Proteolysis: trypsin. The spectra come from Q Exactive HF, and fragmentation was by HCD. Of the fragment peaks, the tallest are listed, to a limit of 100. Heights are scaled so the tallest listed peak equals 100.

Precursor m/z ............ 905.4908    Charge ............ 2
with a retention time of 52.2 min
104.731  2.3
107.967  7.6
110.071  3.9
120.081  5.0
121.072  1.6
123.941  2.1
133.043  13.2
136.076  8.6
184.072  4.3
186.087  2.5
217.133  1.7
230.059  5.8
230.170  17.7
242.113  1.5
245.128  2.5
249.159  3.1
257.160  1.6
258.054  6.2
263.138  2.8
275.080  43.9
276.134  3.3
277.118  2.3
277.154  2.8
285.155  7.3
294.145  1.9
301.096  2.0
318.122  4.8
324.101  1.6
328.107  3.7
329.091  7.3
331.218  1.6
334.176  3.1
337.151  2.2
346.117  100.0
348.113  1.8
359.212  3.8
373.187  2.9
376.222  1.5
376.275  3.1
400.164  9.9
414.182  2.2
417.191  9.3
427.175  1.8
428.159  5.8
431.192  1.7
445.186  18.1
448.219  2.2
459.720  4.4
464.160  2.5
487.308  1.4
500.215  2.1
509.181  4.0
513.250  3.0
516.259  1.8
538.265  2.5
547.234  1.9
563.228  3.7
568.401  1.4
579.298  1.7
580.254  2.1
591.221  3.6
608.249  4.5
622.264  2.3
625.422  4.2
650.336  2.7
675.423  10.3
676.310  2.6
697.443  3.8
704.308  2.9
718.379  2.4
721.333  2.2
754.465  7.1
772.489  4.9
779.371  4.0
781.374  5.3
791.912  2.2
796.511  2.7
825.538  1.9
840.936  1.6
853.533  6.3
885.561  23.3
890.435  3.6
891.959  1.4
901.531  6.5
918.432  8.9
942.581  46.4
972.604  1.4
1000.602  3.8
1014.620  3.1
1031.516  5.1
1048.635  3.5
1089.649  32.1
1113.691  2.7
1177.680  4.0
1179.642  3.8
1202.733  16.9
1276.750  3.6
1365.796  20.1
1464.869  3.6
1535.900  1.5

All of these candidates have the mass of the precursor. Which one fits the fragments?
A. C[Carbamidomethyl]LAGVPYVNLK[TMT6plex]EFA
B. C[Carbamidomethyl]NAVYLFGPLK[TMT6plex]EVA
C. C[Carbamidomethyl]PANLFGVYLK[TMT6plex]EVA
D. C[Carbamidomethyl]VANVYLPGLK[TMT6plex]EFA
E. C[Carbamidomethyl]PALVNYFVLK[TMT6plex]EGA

B; C[Carbamidomethyl]NAVYLFGPLK[TMT6plex]EVA. Matches (b and y ions) = 0 for A, 13 for B, 1 for C, 2 for D and 0 for E.

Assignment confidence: 99%
Ions assigned: 346.117 [b3], 942.581 [y7], 275.080 [b2], 1089.649 [y8], 885.561 [y6], 1365.796 [y10], 445.186 [b4], 230.170 [tag ion], 1202.733 [y9], 133.043 [a1], 675.423 [y4], 417.191 [a4], 136.076 [imm Y], 285.155 [int. NAV], 329.091 [b3-NH3], 258.054 [b2-NH3], 428.159 [b4-NH3], 120.081 [imm F], 318.122 [a3], 608.249 [b5], 625.422 [int. GPLK[TMT6plex]], 697.443 [int. PLK[TMT6plex]E], 328.107 [b3-H2O], 591.221 [b5-NH3], 1464.869 [y11], 249.159 [int. YL-CO], 334.176 [int. AVY], 704.308 [b6-NH3], 263.138 [int. VY], 277.154 [int. YL], 796.511 [int. PLK[TMT6plex]EV], 186.087 [int. NA], 448.219 [int. NAVY], 721.333 [b6], 580.254 [a5], 427.175 [b4-H2O], 1535.900 [y12], 376.222 [int. VYL], 568.401 [int. PLK[TMT6plex]], 487.308 [int. K[TMT6plex]E]